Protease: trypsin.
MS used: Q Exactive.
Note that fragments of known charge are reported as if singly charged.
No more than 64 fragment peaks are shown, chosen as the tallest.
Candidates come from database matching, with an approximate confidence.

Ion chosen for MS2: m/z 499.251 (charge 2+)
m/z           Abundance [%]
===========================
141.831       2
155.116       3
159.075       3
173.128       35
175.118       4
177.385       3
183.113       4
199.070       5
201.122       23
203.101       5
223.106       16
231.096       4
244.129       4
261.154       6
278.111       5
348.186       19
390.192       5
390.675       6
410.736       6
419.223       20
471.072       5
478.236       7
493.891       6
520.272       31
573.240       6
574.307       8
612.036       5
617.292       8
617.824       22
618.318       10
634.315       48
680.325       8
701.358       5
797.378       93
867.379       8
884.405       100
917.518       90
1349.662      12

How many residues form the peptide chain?
9 residues in total.

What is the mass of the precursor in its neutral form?
996.487 Da, i.e. (m/z − 1.00728) × 2.

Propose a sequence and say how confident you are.
LSYNTASNK
Assignment confidence: secure, 99%

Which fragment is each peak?
261.154: y2; 348.186: y3; 419.223: y4; 520.272: y5; 634.315: y6; 797.378: y7; 884.405: y8; 201.122: b2; 478.236: b4; 244.129: y2-NH3; 617.292: y6-NH3; 390.192: y7-H2O²⁺; 390.675: y7-NH3²⁺; 867.379: y8-NH3; 183.113: b2-H2O; 173.128: a2; 159.075: int AS; 278.111: int YN

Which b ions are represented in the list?
b2 and b4.

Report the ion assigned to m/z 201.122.
m/z 201.122: b2, the first 2 residues (LS), charge 1+.